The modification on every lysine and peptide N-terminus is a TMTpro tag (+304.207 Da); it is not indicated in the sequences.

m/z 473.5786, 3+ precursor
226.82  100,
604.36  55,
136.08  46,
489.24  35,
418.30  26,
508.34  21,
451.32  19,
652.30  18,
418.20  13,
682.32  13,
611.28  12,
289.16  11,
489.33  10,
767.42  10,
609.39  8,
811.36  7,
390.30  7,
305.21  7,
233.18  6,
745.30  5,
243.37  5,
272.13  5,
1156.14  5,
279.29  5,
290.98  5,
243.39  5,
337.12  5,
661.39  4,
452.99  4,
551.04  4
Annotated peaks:
289.16: y2+
418.20: y3+
489.24: y4+
652.30: y5+
418.30: b1+
489.33: b2+
604.36: b3+
767.42: b4+
272.13: y2-NH3+
390.30: a1+
136.08: imm Y
305.21: tag ion
Match: LADYYAENR 0.99
Calculated mass: 1417.7162 Da; Precursor mass error: -1.6 ppm; Share of listed intensity explained: 51%; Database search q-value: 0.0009

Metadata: The digestion used trypsin. The instrument in this experiment was Orbitrap Fusion Lumos.